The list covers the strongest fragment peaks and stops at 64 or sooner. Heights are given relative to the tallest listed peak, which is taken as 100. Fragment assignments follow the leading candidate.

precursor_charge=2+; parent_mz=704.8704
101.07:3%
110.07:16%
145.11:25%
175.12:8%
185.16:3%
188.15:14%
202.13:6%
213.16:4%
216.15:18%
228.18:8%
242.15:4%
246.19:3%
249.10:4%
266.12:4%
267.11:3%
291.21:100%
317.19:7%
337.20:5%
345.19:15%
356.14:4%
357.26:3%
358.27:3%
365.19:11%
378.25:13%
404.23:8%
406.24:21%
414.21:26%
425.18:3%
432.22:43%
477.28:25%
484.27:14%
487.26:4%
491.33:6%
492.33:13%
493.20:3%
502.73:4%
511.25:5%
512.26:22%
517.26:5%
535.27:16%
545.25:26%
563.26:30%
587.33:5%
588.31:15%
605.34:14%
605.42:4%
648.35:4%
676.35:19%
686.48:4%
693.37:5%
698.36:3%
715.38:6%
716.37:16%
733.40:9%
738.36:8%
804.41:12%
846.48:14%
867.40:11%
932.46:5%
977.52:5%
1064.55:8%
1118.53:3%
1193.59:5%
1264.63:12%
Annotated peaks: 101.07 (imm. Q) | 145.11 (tag ion) | 188.15 (a1) | 216.15 (b1) | 242.15 (internal LQ) | 291.21 (y1) | 317.19 (a2) | 345.19 (b2) | 404.23 (a3) | 406.24 (y2) | 414.21 (b3-H2O) | 432.22 (b3) | 477.28 (y3) | 535.27 (a4) | 545.25 (b4-H2O) | 563.26 (b4) | 587.33 (y4-H2O) | 588.31 (y4-NH3) | 605.34 (y4) | 648.35 (a5) | 676.35 (b5) | 715.38 (y5-H2O) | 716.37 (y5-NH3) | 733.40 (y5) | 804.41 (b6) | 846.48 (y6) | 932.46 (b7) | 977.52 (y7) | 1064.55 (y8) | 1118.53 (b9) | 1193.59 (y9)
Candidate: [iTRAQ4plex]-AESMLQQADK[iTRAQ4plex]
Posterior probability: 99%
Other contenders: none
Calculated monoisotopic mass: 1407.7271 Da | Bonds covered: 9 of 9 | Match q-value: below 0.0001 | Source protein: Plastin-3 (Pls3, Q99K51) | Residues: 337-346 | Precursor neutral mass: 1407.726 Da | Order not shown by the fragments: none

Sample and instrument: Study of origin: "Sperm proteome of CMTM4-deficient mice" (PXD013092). In terms of species, the sample is from Mus musculus. Proteins were cut into peptides with trypsin. Mass spectrometer used: Q Exactive.